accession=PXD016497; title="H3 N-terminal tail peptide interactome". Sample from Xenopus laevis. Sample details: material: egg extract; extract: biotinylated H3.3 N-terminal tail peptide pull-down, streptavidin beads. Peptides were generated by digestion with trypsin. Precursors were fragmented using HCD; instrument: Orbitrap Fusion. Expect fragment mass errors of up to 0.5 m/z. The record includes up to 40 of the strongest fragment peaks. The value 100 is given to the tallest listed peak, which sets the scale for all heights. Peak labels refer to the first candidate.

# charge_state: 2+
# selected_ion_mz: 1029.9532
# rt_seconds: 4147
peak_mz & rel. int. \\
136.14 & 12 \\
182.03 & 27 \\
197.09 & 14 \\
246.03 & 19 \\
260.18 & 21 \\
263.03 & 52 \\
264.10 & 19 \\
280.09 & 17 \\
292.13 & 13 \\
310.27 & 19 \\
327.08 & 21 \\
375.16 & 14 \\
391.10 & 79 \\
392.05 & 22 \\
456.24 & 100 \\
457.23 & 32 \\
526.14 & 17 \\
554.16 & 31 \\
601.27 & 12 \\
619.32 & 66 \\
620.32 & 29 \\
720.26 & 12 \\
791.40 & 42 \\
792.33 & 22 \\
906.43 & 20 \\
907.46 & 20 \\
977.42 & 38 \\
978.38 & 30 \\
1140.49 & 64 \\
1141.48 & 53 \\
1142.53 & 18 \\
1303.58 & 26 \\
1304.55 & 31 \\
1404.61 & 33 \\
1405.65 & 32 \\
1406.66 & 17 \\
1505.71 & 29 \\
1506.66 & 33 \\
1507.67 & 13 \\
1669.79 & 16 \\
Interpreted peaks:
260.18 → y2 +IK
456.24 → y4 +PV
619.32 → y5 +Y
791.40 → y7 +GD
906.43 → y8 +D
977.42 → y9 +A
1140.49 → y10 +Y
1303.58 → y11 +Y
1404.61 → y12 +T
1505.71 → y13 +T
263.03 → b2 +DM[+15.9949]
391.10 → b3 +Q
554.16 → b4 +Y
601.27 → y5-H2O
246.03 → b2-NH3
526.14 → a4
136.14 → immonium Y
392.05 → b3 isotope
457.23 → y4 isotope
620.32 → y5 isotope
792.33 → y7 isotope
978.38 → y9 isotope
1141.48 → y10 isotope
1405.65 → y12 isotope
1506.66 → y13 isotope
Interpretation: DM[+15.9949]QYTTYYADGDYPVIK
Confidence: 99%
Chemical formula: C93H131N19O32S; Precursor mass error: -0.5 ppm; Cleavages seen: 12 of 16; Stretches of unproven order: D1-M2, G11-D12, P14-V15, I16-K17